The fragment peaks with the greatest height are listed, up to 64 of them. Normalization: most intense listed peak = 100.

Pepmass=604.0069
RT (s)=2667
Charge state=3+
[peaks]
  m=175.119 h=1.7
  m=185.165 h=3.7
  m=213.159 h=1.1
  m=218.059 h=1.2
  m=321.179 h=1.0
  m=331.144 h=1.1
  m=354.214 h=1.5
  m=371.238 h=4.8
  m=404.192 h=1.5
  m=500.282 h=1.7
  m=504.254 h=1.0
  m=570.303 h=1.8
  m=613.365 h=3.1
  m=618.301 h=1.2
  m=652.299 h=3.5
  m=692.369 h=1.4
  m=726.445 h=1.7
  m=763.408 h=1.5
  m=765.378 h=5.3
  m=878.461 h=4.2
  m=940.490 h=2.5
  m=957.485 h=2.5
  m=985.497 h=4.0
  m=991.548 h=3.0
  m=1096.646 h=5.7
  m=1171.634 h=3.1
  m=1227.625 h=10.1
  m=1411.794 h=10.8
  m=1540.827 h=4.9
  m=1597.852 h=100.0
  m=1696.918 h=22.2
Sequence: LVGESLDRDVIIEPVR, 0.99
PTMs: none
Explained intensity: 78%
Neutral mass: 1808.999 Da
Stretches of unproven order: S5-D7, R8-D9, P14-V15
Peak identities: 1597.85 y14, 1696.92 y15, 1411.79 y12, 1096.65 y9, 1540.83 y13, 371.24 y3, 985.50 b9, 185.17 a2, 613.37 y5, 500.28 y4, 175.12 y1, 726.45 y6, 354.21 y3-NH3, 213.16 b2
Probably mixed in: GC(+57.02)LLLAEMSSK, charge 2, m/z 604.80; its peaks: 218.06 b2, 321.18 y3, 331.14 b3, 652.30 y6, 765.38 y7, 878.46 y8, 991.55 y9

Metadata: The sample under study is from Chlamydomonas reinhardtii. Conditions of this sample: material: cells, membrane-enriched pellet; treatment: control (UV-B blocked); time: 16 h; medium: High Salt Medium. Digestion: trypsin. MS instrument: Q Exactive HF.